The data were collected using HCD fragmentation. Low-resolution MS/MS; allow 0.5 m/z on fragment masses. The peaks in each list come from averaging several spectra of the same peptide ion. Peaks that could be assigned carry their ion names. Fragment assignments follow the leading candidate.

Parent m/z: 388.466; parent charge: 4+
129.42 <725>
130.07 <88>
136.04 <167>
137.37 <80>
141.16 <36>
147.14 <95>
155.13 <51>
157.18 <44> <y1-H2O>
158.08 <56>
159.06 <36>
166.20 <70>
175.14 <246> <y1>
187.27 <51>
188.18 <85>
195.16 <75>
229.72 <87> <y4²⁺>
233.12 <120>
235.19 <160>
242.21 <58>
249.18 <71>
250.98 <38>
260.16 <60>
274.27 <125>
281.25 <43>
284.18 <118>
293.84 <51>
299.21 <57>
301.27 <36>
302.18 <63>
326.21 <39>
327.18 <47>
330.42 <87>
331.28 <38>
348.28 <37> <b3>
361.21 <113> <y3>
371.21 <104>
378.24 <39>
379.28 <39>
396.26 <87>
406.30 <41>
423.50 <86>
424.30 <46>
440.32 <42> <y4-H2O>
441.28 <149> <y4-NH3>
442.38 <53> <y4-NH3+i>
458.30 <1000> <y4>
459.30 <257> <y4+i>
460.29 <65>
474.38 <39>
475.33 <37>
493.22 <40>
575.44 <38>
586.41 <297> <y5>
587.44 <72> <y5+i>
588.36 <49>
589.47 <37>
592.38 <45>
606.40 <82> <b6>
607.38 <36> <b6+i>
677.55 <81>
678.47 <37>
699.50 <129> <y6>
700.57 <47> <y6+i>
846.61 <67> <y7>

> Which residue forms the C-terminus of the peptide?
Arginine, written R.

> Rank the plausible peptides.
LPHGSNVFLKPGER, firm, 99%

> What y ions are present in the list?
y1, y3, y4, y5, y6 and y7.

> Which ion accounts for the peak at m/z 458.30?
m/z 458.30 is y4: the last 4 residues (PGER), charge 1+.

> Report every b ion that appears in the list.
b3 and b6.